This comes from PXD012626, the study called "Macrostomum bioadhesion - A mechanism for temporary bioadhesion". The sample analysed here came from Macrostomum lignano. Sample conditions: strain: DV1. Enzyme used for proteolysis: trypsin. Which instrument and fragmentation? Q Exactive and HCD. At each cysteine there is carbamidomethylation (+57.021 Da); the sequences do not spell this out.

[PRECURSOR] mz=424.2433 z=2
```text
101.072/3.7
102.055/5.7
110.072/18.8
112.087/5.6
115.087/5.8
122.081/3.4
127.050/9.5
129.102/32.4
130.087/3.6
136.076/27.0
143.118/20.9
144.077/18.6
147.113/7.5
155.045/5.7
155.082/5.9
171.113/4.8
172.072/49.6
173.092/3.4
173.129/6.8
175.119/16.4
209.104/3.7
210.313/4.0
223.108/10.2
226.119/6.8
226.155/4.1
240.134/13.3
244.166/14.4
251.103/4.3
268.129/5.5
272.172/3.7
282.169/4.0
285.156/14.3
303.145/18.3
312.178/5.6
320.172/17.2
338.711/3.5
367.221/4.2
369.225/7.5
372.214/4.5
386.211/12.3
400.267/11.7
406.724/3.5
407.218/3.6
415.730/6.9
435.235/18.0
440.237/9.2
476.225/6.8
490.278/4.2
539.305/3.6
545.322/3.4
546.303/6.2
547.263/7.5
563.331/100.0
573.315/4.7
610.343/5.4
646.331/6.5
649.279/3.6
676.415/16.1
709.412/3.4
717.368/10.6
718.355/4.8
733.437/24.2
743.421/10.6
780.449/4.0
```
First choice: NGIYRPK - firm
Elemental formula: C38H62N12O10; Calculated mass: 846.4712 Da; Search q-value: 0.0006; Measured neutral mass: 846.472 Da; Order taken from the database: none
Annotated peaks:
```text
101.072/3.7 n/a
102.055/5.7 n/a
110.072/18.8 n/a
112.087/5.6 Imm-R-NH3
115.087/5.8 n/a
122.081/3.4 n/a
127.050/9.5 n/a
129.102/32.4 y1-H2O
130.087/3.6 y1-NH3
136.076/27.0 Imm-Y
143.118/20.9 int. GI-CO
144.077/18.6 a2
147.113/7.5 y1
155.045/5.7 b2-NH3
155.082/5.9 n/a
171.113/4.8 int. GI
172.072/49.6 b2
173.092/3.4 n/a
173.129/6.8 n/a
175.119/16.4 n/a
209.104/3.7 n/a
210.313/4.0 n/a
223.108/10.2 n/a
226.119/6.8 n/a
226.155/4.1 y2-H2O
240.134/13.3 n/a
244.166/14.4 y2
251.103/4.3 n/a
268.129/5.5 b3-NH3
272.172/3.7 n/a
282.169/4.0 y4²⁺
285.156/14.3 b3
303.145/18.3 n/a
312.178/5.6 n/a
320.172/17.2 int. YR
338.711/3.5 y5²⁺
367.221/4.2 y6²⁺
369.225/7.5 n/a
372.214/4.5 n/a
386.211/12.3 n/a
400.267/11.7 y3
406.724/3.5 n/a
407.218/3.6 n/a
415.730/6.9 prec-NH3²⁺
435.235/18.0 n/a
440.237/9.2 n/a
476.225/6.8 n/a
490.278/4.2 int. GIYR
539.305/3.6 n/a
545.322/3.4 y4-H2O
546.303/6.2 y4-NH3
547.263/7.5 n/a
563.331/100.0 y4
573.315/4.7 n/a
610.343/5.4 n/a
646.331/6.5 n/a
649.279/3.6 n/a
676.415/16.1 y5
709.412/3.4 n/a
717.368/10.6 n/a
718.355/4.8 n/a
733.437/24.2 y6
743.421/10.6 n/a
780.449/4.0 n/a
```